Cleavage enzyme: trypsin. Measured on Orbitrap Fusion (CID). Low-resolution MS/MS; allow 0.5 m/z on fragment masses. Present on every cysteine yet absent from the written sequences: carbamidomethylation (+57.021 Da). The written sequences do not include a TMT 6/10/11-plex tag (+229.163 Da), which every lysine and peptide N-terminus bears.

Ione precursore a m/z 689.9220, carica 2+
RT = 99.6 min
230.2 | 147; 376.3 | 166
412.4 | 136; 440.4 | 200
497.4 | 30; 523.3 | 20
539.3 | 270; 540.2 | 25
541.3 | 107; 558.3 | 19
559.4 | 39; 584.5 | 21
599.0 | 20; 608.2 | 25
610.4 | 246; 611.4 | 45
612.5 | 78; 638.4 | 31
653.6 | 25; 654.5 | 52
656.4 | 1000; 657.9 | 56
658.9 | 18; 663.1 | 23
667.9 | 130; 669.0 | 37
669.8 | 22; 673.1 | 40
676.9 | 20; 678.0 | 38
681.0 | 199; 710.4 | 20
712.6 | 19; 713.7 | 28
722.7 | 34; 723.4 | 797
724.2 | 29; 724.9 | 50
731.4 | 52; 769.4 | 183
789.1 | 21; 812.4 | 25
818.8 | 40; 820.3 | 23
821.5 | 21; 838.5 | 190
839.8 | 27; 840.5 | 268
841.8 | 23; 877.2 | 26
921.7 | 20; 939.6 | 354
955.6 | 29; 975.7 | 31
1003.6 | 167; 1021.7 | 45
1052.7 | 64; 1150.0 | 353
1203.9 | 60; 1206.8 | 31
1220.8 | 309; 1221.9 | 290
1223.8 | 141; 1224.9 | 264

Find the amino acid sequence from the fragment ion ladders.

The precursor ion (m/z 689.9220, charge 2+) has a neutral mass of 1377.829 Da.

y ladder, read from the C-terminal end, beginning with water plus a proton (19.018):
y1 376.3: +357.3 = K(+229.16)
y2 539.3: +163.0 = Y
y3 610.4: +71.1 = A
y4 723.4: +113.0 = L/I
y5 838.5: +115.1 = D
y6 939.6: +101.1 = T
y7 1052.7: +113.1 = L/I
Remaining mass between the last y ion and MH+: 326.1 = P with the terminal +229.16

b series, reading in from the N-terminus, initial value a proton (1.007):
b2 440.4: +439.4 = possibly L/I + P, after taking off the terminal +229.16
b3 541.3: +100.9 = T
b4 656.4: +115.1 = D
b5 769.4: +113.0 = L/I
b6 840.5: +71.1 = A
b7 1003.6: +163.1 = Y
What is left from the last b ion to MH+ less water: 357.2 = K(+229.16)

Assigned peptide PITDLAYK, theoretical mass 1377.827 Da. Note that the steps do not separate L from I.

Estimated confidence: 99%
Explained peaks:
y(1) 376.3
y(2) 539.3
y(3) 610.4
y(4) 723.4
y(5) 838.5
y(6) 939.6
y(7) 1052.7
b(2) 440.4
b(3) 541.3
b(4) 656.4
b(5) 769.4
b(6) 840.5
b(7) 1003.6
b(3)-H2O 523.3
b(4)-H2O 638.4
a(2) 412.4
a(7) 975.7
precursor-H2O++ 681.0
y(2) M+1 540.2
y(3) M+1 611.4
y(4) M+1 724.2